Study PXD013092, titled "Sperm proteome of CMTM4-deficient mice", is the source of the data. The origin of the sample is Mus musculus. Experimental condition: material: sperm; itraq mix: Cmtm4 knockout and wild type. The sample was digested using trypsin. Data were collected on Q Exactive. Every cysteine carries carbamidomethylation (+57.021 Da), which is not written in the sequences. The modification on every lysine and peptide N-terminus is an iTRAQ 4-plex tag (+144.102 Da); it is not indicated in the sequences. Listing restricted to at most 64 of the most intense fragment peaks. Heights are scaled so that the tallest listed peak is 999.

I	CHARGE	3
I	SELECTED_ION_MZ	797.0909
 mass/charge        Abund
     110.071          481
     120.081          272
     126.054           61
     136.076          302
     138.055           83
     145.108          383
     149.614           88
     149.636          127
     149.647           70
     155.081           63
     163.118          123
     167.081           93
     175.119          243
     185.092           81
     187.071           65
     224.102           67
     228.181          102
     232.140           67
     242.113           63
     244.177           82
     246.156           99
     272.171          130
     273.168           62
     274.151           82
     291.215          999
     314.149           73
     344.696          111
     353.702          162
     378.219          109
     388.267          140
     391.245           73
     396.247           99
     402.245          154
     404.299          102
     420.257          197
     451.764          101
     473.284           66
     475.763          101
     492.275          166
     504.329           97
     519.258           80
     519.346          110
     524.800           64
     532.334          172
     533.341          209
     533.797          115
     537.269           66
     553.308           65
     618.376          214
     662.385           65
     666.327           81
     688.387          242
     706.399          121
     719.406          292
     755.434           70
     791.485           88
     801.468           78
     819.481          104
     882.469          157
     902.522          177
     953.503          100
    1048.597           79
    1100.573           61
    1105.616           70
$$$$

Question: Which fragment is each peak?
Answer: 291.215 is y1 | 420.257 is y2 | 533.341 is y3 | 662.385 is y4 | 719.406 is y5 | 882.469 is y6 | 953.503 is y7 | 1100.573 is y8 | 532.334 is b2 | 706.399 is b4 | 353.702 is b4++ | 819.481 is b5 | 1048.597 is b7 | 524.800 is b7++ | 1105.616 is b8 | 553.308 is b8++ | 402.245 is y2-H2O | 688.387 is b4-H2O | 344.696 is b4-H2O++ | 801.468 is b5-H2O | 902.522 is b6-H2O | 451.764 is b6-H2O++ | 791.485 is a5 | 155.081 is internal-GP | 167.081 is internal-PS-H2O | 185.092 is internal-PS | 187.071 is internal-GE | 224.102 is internal-GPS-H2O | 242.113 is internal-GPS | 120.081 is Imm-F | 136.076 is Imm-Y | 145.108 is tag ion

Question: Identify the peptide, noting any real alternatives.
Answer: KDSSITQGPSFAYGELEK (very high, 99%)